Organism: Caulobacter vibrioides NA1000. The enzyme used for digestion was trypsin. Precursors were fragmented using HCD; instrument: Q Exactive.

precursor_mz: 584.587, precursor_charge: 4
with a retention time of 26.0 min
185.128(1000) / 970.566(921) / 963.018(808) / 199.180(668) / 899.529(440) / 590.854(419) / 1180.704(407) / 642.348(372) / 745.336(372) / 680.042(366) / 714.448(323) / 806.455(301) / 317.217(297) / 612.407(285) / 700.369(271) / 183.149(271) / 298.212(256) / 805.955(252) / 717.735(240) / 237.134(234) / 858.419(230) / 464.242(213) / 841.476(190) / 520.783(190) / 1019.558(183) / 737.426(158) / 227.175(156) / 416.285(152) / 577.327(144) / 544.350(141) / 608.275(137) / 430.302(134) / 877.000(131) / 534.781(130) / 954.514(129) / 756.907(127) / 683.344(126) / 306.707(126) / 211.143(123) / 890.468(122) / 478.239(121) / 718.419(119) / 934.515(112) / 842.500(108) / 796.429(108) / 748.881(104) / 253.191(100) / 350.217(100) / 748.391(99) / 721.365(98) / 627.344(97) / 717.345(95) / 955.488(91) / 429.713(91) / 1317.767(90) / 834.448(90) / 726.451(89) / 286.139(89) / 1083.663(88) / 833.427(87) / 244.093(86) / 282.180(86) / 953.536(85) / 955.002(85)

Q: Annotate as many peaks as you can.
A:
185.13,b2
970.57,y10
963.02,y20 2+
199.18,internal LI-CO
899.53,y9
590.85,y12 2+
1180.70,y12
642.35,y20 3+
680.04,y21 3+
714.45,y7
806.46,y16 2+ M+1
317.22,y3
183.15,internal PI-CO
298.21,b3
805.96,y16 2+
717.74,y22 3+
237.13,internal VH
841.48,y17 2+
1019.56,y21 2+
737.43,y15 2+
227.18,internal LI
544.35,y5
430.30,y4
877.00,y18 2+
954.51,y20-NH3 2+
211.14,internal PI
934.52,y19 2+
842.50,y8
1317.77,y13
286.14,internal IGD
1083.66,y11
244.09,internal GDA
282.18,internal PIA

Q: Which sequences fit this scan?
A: LALIGDAAHGVHPIAGQGLNLGLK
P(correct): 99%
Alternative assignments: n/a